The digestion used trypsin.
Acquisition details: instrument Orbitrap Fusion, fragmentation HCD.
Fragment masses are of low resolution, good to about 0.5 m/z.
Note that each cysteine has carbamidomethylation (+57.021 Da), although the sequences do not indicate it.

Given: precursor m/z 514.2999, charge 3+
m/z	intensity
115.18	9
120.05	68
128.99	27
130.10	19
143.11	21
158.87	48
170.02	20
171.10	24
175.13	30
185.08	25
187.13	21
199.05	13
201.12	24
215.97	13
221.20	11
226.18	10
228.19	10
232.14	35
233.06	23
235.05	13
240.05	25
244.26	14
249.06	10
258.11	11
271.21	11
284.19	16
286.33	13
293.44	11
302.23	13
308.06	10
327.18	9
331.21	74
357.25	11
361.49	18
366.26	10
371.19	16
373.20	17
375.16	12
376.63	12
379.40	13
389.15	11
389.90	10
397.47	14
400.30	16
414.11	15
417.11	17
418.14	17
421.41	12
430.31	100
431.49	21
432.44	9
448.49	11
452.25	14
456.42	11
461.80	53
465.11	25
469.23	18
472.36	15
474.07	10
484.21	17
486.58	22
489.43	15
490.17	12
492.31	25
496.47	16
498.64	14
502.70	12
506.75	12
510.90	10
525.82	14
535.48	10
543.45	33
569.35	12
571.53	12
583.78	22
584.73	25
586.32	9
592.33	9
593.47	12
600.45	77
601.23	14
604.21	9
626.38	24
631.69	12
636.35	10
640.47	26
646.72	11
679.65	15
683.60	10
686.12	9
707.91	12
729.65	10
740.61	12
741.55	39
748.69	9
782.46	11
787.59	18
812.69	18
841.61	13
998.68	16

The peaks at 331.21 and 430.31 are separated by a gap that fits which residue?
The match is valine (V): gap 99.10, residue mass 99.07.

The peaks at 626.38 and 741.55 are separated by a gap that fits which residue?
The two peaks differ by 115.17; this matches aspartate (D), residue mass 115.03.

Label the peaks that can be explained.
y1 = 175.13, y2 = 232.14, y3 = 331.21, y4 = 430.31, y5 = 543.45, y6 = 600.45, b5 = 626.38, b6 = 741.55, y4 iso1 = 431.49

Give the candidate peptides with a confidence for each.
KWVVIDAEGLVVGR - secure